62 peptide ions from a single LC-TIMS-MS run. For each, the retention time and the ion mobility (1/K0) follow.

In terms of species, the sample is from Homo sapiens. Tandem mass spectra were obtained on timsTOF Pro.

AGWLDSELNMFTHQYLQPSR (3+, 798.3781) RT 93.9 min; 1/K0 = 0.927
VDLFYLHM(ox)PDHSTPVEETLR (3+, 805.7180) RT 64.3 min; 1/K0 = 0.984
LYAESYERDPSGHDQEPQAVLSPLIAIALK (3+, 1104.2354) RT 89.5 min; 1/K0 = 1.174
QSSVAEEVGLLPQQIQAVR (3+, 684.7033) RT 75.5 min; 1/K0 = 0.984
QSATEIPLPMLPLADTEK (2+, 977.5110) RT 89.7 min; 1/K0 = 1.177
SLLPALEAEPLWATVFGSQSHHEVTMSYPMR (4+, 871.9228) RT 100.8 min; 1/K0 = 1.042
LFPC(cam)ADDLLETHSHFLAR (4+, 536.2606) RT 70.9 min; 1/K0 = 0.827
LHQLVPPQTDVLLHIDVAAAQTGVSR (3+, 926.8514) RT 77.2 min; 1/K0 = 1.077
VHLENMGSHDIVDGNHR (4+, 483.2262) RT 30.3 min; 1/K0 = 0.788
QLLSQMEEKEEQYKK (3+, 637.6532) RT 37.3 min; 1/K0 = 0.878
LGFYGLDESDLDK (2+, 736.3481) RT 69.6 min; 1/K0 = 1.023
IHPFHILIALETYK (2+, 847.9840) RT 72.1 min; 1/K0 = 1.097
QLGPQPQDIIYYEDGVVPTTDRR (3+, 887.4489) RT 71.5 min; 1/K0 = 1.083
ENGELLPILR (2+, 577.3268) RT 68.4 min; 1/K0 = 0.900
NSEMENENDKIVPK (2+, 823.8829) RT 28.2 min; 1/K0 = 1.087
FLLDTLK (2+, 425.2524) RT 61.9 min; 1/K0 = 0.801
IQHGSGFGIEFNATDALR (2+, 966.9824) RT 63.9 min; 1/K0 = 1.161
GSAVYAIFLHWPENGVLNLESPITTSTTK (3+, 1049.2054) RT 102.2 min; 1/K0 = 1.074
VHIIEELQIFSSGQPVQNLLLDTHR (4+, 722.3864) RT 93.2 min; 1/K0 = 0.910
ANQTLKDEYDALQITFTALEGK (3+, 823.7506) RT 93.4 min; 1/K0 = 0.960
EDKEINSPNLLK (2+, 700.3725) RT 36.8 min; 1/K0 = 0.992
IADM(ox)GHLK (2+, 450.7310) RT 8.9 min; 1/K0 = 0.806
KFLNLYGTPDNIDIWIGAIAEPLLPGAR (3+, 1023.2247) RT 108.0 min; 1/K0 = 1.062
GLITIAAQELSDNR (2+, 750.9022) RT 70.0 min; 1/K0 = 1.077
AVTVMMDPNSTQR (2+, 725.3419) RT 41.1 min; 1/K0 = 0.986
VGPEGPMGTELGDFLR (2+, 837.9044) RT 81.2 min; 1/K0 = 1.071
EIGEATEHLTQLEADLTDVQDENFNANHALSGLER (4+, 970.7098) RT 87.4 min; 1/K0 = 1.074
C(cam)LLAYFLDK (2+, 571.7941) RT 80.7 min; 1/K0 = 0.902
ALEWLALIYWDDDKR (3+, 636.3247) RT 98.6 min; 1/K0 = 0.914
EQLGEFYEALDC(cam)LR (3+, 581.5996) RT 84.3 min; 1/K0 = 0.872
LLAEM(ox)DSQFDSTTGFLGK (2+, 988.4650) RT 68.5 min; 1/K0 = 1.171
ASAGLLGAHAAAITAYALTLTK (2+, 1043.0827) RT 84.6 min; 1/K0 = 1.308
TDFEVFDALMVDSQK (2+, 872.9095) RT 90.3 min; 1/K0 = 1.087
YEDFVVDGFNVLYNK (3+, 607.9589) RT 87.9 min; 1/K0 = 0.885
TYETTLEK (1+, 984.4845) RT 24.9 min; 1/K0 = 0.998
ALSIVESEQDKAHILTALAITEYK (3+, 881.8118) RT 77.7 min; 1/K0 = 1.127
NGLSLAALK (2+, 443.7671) RT 50.1 min; 1/K0 = 0.807
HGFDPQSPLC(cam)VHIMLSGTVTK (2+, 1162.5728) RT 67.0 min; 1/K0 = 1.283
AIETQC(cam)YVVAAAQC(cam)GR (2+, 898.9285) RT 48.8 min; 1/K0 = 1.105
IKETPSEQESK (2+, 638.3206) RT 4.0 min; 1/K0 = 0.912
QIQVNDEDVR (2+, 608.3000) RT 30.9 min; 1/K0 = 0.932
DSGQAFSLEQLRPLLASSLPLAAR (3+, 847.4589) RT 101.1 min; 1/K0 = 0.997
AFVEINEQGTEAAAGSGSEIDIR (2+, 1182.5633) RT 64.0 min; 1/K0 = 1.256
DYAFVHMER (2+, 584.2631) RT 44.4 min; 1/K0 = 0.924
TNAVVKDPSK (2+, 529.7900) RT 11.5 min; 1/K0 = 0.865
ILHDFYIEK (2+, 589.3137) RT 44.5 min; 1/K0 = 0.942
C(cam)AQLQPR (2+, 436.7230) RT 14.3 min; 1/K0 = 0.813
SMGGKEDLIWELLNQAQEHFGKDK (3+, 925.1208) RT 89.9 min; 1/K0 = 1.084
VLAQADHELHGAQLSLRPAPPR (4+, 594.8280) RT 44.7 min; 1/K0 = 0.926
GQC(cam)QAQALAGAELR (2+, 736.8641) RT 40.9 min; 1/K0 = 0.997
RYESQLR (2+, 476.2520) RT 6.5 min; 1/K0 = 0.823
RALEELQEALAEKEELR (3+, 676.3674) RT 58.6 min; 1/K0 = 0.965
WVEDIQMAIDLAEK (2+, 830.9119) RT 89.3 min; 1/K0 = 1.085
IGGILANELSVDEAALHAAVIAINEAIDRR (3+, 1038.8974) RT 112.0 min; 1/K0 = 1.112
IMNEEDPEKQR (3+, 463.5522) RT 20.6 min; 1/K0 = 0.777
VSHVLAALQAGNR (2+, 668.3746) RT 36.0 min; 1/K0 = 0.948
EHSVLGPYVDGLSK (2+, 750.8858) RT 52.8 min; 1/K0 = 1.035
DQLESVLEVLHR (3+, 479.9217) RT 75.7 min; 1/K0 = 0.783
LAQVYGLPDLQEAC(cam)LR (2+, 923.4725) RT 76.2 min; 1/K0 = 1.145
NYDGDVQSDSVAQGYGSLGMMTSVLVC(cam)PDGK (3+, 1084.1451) RT 90.8 min; 1/K0 = 1.100
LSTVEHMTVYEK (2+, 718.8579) RT 36.0 min; 1/K0 = 1.019
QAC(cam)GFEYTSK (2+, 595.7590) RT 27.9 min; 1/K0 = 0.898